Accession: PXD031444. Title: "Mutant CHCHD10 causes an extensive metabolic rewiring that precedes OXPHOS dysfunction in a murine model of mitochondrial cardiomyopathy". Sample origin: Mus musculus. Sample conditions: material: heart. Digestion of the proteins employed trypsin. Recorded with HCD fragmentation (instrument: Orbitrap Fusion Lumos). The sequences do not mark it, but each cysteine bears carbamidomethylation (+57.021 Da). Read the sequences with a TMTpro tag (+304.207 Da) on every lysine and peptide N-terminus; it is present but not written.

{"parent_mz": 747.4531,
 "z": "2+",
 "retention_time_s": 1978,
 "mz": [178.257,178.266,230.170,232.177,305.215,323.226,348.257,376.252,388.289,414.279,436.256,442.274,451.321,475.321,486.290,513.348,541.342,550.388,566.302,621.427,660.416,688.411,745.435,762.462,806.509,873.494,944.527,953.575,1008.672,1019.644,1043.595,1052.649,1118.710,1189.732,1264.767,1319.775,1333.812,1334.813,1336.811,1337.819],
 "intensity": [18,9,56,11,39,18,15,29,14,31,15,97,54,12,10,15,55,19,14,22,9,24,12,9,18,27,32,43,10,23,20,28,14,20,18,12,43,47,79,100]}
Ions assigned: 451.321 y1 +K | 550.388 y2 +V | 621.427 y3 +A | 806.509 y5 +GQ | 953.575 y6 +F | 1052.649 y7 +V | 442.274 b1 +H | 541.342 b2 +V | 688.411 b3 +F | 745.435 b4 +G | 873.494 b5 +Q | 944.527 b6 +A | 1043.595 b7 +V | 414.279 a1 | 513.348 a2 | 660.416 a3 | 305.215 tag ion
Peptide candidates:
1) HVFGQAVK: fairly high, 90%
Modified residues: only the fixed ones
Formula: C57[13C]14H114N14[15N]4O16
Precursor mass error: -6.3 ppm
Intensity explained: 48%
Bond coverage: 7 of 7
Source protein: Coronin-1C (Coro1c, Q9WUM4)
Precursor neutral mass: 1492.892 Da
Order not shown by the fragments: none